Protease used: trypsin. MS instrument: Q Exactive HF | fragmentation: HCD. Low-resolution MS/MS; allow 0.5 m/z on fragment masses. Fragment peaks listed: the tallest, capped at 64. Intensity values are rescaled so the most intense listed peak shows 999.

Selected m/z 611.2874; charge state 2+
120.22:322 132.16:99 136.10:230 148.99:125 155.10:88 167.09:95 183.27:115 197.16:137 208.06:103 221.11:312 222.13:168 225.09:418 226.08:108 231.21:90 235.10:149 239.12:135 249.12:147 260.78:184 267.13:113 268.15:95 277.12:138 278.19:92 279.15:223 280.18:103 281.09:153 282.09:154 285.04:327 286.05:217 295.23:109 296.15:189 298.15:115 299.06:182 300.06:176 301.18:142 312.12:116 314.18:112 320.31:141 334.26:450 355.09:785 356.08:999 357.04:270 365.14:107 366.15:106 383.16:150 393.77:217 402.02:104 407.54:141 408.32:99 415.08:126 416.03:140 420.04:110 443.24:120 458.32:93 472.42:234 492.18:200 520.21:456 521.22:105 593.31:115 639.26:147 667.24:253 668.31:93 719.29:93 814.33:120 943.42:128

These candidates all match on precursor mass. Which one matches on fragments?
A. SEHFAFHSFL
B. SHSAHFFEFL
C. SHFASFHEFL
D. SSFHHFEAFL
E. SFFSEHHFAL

Choice B (SHSAHFFEFL). Matching the b and y ions to the spectrum gives 6 for A, 15 for B, 9 for C, 5 for D and 2 for E.

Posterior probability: 0.99
Fragment assignments:
- a(4), 355.09
- b(5), 520.21
- b(6)^2+, 334.26
- b(2), 225.09
- immonium F, 120.22
- b(6), 667.24
- y(2), 279.15
- b(4), 383.16
- a(2), 197.16
- b(8), 943.42
- b(7), 814.33
- b(3), 312.12
- b(4)-H2O, 365.14
- b(5) M+1, 521.22
- y(1), 132.16
- b(6) M+1, 668.31